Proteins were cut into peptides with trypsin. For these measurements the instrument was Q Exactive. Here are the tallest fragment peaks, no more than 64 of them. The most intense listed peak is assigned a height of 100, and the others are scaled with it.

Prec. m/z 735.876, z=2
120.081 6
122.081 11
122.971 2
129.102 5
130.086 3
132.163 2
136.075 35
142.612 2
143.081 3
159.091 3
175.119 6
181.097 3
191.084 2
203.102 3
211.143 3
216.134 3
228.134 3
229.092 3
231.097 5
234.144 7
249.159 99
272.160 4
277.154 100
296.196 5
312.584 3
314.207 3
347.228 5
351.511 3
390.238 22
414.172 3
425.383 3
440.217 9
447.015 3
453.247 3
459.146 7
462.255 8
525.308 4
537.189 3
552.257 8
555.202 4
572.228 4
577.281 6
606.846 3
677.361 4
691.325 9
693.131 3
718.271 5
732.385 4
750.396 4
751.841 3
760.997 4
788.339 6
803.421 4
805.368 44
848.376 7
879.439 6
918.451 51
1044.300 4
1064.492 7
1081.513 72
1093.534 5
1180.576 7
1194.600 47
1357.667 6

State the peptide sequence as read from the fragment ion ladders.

Neutral mass 1469.737 Da (precursor m/z 735.876, 2+).

Reading the y ions from the C-terminus, with water plus a proton (19.018) as the start:
y2 234.144: +215.126 = a gap, perhaps K + S
y3 347.228: +113.084 = L/I
y4 462.255: +115.027 = D
y5 577.281: +115.026 = D
y6 691.325: +114.044 = N
y7 805.368: +114.043 = N
y8 918.451: +113.083 = L/I
y9 1081.513: +163.062 = Y
y10 1194.600: +113.087 = L/I
y11 1357.667: +163.067 = Y
From the last y ion up to MH+: 113.08 = L/I

With a proton (1.007) as the starting point, the b ladder from the N-terminus reads:
b2 277.154: +276.147 = a gap, perhaps L/I + Y
b3 390.238: +113.084 = L/I

What the steps support is LYLYLNNDDL(215.126 Da); they leave the rest open. I and L are not distinguished.

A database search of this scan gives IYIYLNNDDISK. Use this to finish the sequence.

Gap 215.126 -> SK (215.127)
Total: 1469.740 Da calculated, 1469.737 Da from the precursor.

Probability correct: 99%
What each peak is: y2 = 234.144; y3 = 347.228; y4 = 462.255; y5 = 577.281; y6 = 691.325; y7 = 805.368; y8 = 918.451; y9 = 1081.513; y10 = 1194.600; y11 = 1357.667; b2 = 277.154; b3 = 390.238; y1-H2O = 129.102; y1-NH3 = 130.086; y2-H2O = 216.134; y7-NH3 = 788.339; y9-NH3 = 1064.492; a2 = 249.159; internal LN = 228.134; internal NN = 229.092; internal YIY = 440.217; internal NNDD = 459.146; imm. Y = 136.075